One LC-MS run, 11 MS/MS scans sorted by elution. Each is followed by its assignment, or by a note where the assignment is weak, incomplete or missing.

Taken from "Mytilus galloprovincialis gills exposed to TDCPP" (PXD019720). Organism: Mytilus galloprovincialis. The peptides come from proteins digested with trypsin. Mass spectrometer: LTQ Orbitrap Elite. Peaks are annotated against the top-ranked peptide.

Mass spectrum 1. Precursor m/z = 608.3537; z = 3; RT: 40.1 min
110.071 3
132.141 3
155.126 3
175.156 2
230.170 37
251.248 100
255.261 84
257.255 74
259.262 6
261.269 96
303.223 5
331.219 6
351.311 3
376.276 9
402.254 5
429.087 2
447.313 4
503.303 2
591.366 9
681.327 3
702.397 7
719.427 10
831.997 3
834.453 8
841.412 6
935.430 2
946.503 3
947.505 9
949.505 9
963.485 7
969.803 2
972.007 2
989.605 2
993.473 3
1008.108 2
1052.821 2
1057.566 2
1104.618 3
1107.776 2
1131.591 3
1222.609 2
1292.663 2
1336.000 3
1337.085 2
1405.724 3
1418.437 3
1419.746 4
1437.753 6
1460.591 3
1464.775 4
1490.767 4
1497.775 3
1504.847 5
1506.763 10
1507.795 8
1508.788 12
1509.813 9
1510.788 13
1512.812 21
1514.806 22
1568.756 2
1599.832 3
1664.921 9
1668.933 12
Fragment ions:
230.170  cleaved tag
303.223  a1
331.219  b1
376.276  y1
402.254  b2
447.313  y2
503.303  b3
591.366  y4
702.397  y5-NH3
719.427  y5
834.453  y6
989.605  b5
Top candidate: [TMT6plex]-TATK[TMT6plex]EDQGSAK[TMT6plex]
ID confidence: very likely, 90%
Neutral mass: 1822.039 Da

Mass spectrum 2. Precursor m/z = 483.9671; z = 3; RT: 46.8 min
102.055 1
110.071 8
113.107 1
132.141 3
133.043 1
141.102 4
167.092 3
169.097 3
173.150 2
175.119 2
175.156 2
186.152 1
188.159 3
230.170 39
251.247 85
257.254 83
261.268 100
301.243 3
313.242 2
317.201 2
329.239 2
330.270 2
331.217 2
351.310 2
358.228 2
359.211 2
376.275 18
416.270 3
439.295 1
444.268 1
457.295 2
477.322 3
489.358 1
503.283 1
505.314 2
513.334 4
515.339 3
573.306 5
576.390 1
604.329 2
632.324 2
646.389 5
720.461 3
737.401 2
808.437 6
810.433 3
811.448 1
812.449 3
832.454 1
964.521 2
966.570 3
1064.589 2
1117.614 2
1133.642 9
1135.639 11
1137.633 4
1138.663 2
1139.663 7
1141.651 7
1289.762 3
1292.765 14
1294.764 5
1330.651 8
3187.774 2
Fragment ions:
102.055  imm. E
230.170  cleaved tag
301.243  a1
329.239  b1
376.275  y1
439.295  y4 2+
573.306  b3
Top candidate: [TMT6plex]-VEDSGK[TMT6plex]K[TMT6plex]
ID confidence: very likely, 85%
Neutral mass: 1448.879 Da

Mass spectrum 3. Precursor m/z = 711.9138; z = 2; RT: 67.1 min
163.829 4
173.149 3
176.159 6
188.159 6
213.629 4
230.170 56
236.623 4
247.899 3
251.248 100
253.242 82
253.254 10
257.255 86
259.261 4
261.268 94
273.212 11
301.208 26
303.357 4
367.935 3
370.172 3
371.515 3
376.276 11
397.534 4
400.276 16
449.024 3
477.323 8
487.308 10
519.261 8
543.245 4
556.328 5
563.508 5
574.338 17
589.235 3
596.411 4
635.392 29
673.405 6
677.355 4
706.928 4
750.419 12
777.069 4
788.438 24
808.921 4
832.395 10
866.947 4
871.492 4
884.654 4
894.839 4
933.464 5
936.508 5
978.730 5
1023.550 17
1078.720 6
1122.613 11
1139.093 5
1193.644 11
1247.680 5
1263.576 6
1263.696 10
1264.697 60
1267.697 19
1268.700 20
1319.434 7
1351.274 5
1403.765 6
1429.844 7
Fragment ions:
230.170  cleaved tag
273.212  a1
301.208  b1
376.276  y1
400.276  b2
477.323  y2
487.308  b3
556.328  b4-H2O
574.338  b4
635.392  y4
673.405  b5
750.419  y5
788.438  b6
1023.550  y8
1122.613  y9
Top candidate: [TMT6plex]-AVSSVDGTTK[TMT6plex]
ID confidence: near certain, 99%
Neutral mass: 1421.813 Da

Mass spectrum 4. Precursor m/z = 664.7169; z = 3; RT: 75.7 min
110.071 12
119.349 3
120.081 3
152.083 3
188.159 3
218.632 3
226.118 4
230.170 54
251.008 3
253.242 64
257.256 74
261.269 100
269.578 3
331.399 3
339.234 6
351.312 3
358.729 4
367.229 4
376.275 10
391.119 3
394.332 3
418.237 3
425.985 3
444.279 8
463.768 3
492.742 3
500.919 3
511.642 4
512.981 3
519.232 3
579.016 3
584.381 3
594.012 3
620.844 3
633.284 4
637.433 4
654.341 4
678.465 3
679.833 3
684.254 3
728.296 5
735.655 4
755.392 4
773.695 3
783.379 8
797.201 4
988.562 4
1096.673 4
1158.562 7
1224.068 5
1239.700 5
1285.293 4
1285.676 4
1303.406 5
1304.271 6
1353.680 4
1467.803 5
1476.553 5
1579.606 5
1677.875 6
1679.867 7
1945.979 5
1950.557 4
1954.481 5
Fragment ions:
110.071  imm. H
120.081  imm. F
230.170  cleaved tag
339.234  a1
367.229  b1
376.275  y1
654.341  b4
755.392  a5
783.379  b5
1096.673  y5
1158.562  b8
Top candidate: [TMT6plex]-HTEGEIFDTK[TMT6plex]K[TMT6plex]
ID confidence: very likely, 90%
Neutral mass: 1991.129 Da

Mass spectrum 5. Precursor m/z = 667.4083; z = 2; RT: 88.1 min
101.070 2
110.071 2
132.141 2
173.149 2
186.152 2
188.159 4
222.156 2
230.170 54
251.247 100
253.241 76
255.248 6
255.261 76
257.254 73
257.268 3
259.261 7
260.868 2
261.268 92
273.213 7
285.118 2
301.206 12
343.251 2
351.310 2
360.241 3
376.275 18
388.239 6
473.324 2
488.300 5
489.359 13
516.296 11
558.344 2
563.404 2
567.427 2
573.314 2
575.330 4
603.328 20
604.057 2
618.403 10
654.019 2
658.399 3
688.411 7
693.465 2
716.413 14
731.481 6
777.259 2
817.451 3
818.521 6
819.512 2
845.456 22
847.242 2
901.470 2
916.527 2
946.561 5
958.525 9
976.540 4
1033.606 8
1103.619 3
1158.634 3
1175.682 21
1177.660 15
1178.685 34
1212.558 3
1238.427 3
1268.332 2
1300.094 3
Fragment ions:
101.070  imm. Q
230.170  cleaved tag
273.213  a1
301.206  b1
360.241  a2
376.275  y1
388.239  b2
488.300  a3
489.359  y2
516.296  b3
575.330  a4
603.328  b4
618.403  y3
658.399  prec-H2O 2+
716.413  b5
731.481  y4
818.521  y5
845.456  b6
1033.606  y7
Top candidate: [TMT6plex]-ASQSIELK[TMT6plex]
ID confidence: near certain, 99%
Neutral mass: 1332.802 Da

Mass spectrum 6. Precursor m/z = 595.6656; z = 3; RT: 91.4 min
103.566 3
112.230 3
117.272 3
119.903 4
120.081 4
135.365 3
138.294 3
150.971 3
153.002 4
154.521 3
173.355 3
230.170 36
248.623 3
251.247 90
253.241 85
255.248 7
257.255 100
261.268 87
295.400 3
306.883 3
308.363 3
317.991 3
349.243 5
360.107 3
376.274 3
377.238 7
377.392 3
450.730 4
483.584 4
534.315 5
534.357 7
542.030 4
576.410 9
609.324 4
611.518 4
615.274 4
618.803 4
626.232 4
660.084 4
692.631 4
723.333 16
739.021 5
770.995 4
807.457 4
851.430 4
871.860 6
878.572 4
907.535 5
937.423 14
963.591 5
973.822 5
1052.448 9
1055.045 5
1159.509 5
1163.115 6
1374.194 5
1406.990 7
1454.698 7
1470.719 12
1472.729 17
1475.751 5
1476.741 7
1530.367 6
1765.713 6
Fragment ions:
120.081  imm. F
230.170  cleaved tag
349.243  a1
376.274  y1
377.238  b1
723.333  b4
937.423  b6
963.591  y4
1052.448  b7
Top candidate: [TMT6plex]-FC[Carbamidomethyl]ADVDDK[TMT6plex]K[TMT6plex]
ID confidence: very likely, 90%
Neutral mass: 1783.975 Da

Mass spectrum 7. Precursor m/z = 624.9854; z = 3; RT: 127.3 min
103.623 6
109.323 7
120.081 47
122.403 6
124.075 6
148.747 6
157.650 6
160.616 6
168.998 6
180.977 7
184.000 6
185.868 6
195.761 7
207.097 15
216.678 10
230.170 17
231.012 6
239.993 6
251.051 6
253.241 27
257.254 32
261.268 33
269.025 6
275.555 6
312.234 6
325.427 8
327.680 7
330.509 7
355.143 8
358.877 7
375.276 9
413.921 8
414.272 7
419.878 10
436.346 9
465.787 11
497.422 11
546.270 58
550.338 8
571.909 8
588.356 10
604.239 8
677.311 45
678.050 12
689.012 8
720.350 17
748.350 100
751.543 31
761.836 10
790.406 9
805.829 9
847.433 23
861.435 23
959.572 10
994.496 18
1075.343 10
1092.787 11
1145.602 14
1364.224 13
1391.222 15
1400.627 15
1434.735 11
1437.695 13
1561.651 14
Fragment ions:
120.081  imm. F
230.170  cleaved tag
546.270  b3
588.356  y3-H2O
677.311  b4
720.350  a5
748.350  b5
790.406  y5-H2O
847.433  y6-H2O
861.435  b6
994.496  y7-H2O
Top candidate: [TMT6plex]-DSNMALFGSDTEK[TMT6plex]
ID confidence: very likely, 90%
Neutral mass: 1871.934 Da

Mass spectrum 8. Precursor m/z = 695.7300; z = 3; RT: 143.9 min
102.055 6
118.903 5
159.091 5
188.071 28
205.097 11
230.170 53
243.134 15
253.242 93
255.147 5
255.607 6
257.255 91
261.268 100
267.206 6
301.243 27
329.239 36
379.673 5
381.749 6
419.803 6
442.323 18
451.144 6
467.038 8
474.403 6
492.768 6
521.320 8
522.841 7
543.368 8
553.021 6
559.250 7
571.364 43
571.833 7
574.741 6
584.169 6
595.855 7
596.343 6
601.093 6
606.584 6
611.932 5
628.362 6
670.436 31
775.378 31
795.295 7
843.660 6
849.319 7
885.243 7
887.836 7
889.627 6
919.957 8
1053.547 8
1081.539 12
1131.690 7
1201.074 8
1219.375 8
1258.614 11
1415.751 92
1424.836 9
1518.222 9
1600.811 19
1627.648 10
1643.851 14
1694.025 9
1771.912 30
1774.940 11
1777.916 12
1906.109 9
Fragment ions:
102.055  imm. E
159.091  imm. W
205.097  y1
230.170  cleaved tag
301.243  a1
329.239  b1
379.673  y6-NH3 2+
442.323  b2
543.368  a3
571.364  b3
670.436  b4
775.378  y6
1415.751  y10
1643.851  y12
Top candidate: [TMT6plex]-VIEVPAK[TMT6plex]DRDGELW
ID confidence: very likely, 90%
Neutral mass: 2084.168 Da

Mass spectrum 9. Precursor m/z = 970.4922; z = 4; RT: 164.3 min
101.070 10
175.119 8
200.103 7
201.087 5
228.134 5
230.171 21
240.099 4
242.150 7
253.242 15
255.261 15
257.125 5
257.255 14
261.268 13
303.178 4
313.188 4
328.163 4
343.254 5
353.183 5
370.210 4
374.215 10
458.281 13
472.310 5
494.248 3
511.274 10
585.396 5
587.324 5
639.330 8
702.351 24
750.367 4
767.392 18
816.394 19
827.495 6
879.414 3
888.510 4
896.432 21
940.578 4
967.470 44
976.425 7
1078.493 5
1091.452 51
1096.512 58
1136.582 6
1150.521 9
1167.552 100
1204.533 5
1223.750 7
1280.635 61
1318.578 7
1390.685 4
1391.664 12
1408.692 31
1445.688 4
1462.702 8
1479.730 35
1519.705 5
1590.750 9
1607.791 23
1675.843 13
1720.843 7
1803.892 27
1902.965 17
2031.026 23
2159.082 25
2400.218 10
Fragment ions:
101.070  imm. Q
175.119  y1
200.103  internal-QA
201.087  internal-AE
228.134  internal-LN
230.171  cleaved tag
242.150  internal-QL
257.125  internal-QQ
303.178  y2
313.188  internal-LQA
328.163  internal-QAQ
343.254  b1
370.210  internal-QQL
374.215  y3
458.281  b2
472.310  internal-NK[TMT6plex]
494.248  y4-NH3
511.274  y4
585.396  internal-LNK[TMT6plex]
587.324  b3
639.330  y5
702.351  b4
750.367  y6-NH3
767.392  y6
816.394  b5
879.414  y7-NH3
896.432  y7
967.470  y8
976.425  b6
1078.493  y9-H2O
1091.452  b7
1096.512  y9
1136.582  b15 2+
1150.521  y10-NH3
1167.552  y10
1204.533  b8
1280.635  y11
1318.578  b9
1390.685  y12-H2O
1391.664  y12-NH3
1408.692  y12
1462.702  y13-NH3
1479.730  y13
1590.750  y14-NH3
1607.791  y14
1675.843  b10
1803.892  b11
1902.965  b12
2031.026  b13
2159.082  b14
2400.218  b16
Top candidate: [TMT6plex]-LDEDNC[Carbamidomethyl]DLNK[TMT6plex]QVQQLQAQLAEAEQQHAQR
ID confidence: near certain, 99%
Neutral mass: 3877.940 Da

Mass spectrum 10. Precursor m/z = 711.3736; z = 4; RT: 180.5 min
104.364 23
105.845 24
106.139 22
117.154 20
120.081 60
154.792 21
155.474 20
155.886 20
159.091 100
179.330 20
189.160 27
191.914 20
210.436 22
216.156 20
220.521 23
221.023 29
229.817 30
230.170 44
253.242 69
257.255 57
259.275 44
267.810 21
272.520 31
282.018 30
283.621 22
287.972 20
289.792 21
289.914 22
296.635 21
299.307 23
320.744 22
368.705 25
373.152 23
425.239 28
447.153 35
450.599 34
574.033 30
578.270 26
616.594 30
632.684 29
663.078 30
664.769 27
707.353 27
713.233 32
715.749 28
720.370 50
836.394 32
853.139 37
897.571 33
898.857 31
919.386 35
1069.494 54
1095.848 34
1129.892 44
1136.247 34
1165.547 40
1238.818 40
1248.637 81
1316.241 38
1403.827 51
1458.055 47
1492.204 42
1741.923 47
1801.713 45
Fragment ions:
120.081  imm. F
159.091  imm. W
230.170  cleaved tag
720.370  y4
1069.494  y7
1165.547  y8-NH3
1248.637  b7
Top candidate: [TMT6plex]-K[TMT6plex]DDSETNWLLLSFDDDNK[TMT6plex]
ID confidence: toss-up, 60%
Neutral mass: 2841.465 Da

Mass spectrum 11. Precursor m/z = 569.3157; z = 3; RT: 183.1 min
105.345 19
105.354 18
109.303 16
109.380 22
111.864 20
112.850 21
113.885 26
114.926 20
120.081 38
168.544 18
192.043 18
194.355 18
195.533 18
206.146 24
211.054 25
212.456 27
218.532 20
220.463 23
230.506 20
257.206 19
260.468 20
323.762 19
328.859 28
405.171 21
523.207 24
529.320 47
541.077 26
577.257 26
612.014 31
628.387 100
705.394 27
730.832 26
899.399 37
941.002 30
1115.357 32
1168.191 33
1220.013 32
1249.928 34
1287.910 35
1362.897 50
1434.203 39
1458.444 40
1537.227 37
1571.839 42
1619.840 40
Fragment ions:
120.081  imm. F
529.320  b3
577.257  y5
628.387  b4
Top candidate: [TMT6plex]-GIEVIQFIEEGSR
ID confidence: very likely, 90%
Neutral mass: 1704.925 Da